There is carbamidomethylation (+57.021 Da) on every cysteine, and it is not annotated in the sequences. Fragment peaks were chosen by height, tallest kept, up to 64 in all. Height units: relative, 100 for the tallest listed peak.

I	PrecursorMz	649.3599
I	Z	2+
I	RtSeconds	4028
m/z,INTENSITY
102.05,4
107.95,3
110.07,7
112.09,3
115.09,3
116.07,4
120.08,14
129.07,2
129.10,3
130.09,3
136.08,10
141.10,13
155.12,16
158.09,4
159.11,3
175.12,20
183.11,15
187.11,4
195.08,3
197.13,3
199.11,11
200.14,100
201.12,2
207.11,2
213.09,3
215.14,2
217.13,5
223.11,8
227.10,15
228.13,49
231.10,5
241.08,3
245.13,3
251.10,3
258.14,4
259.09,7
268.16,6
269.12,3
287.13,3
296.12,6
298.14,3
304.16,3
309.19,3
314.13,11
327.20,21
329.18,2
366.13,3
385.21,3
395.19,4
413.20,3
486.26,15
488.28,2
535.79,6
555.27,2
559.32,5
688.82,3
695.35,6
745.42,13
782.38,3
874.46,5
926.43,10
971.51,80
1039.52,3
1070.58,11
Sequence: NIVPESVAAIER
How sure: confident
Modifications: none
Formula: C56H96N16O19
Mass error: +1.1 ppm
Matched intensity: 69%
Species: Brugia malayi
Explained peaks: 102.05 imm. E | 112.09 imm. R-NH3 | 158.09 y1-NH3 | 159.11 internal SV-CO | 175.12 y1 | 187.11 internal SV | 197.13 internal VP | 199.11 internal PE-CO | 200.14 a2 | 227.10 internal PE | 228.13 b2 | 258.14 internal SVA | 287.13 y2-NH3 | 296.12 internal PES-H2O | 304.16 y2 | 309.19 b3-H2O | 314.13 internal PES | 327.20 b3 | 329.18 internal SVAA | 385.21 internal AAIE | 413.20 internal VPES | 486.26 y9(2+) | 488.28 y4 | 535.79 y10(2+) | 555.27 internal PESVAA | 559.32 y5 | 745.42 y7 | 874.46 y8 | 971.51 y9 | 1070.58 y10

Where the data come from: The sample derives from Brugia malayi. Conditions of this sample: material: microfilariae; time: microfilariae; treatment: PNGase F deglycosylation in 18O water; extract: total tryptic peptides (no enrichment). The sample was digested using trypsin. Instrument: Q Exactive; fragmentation: HCD.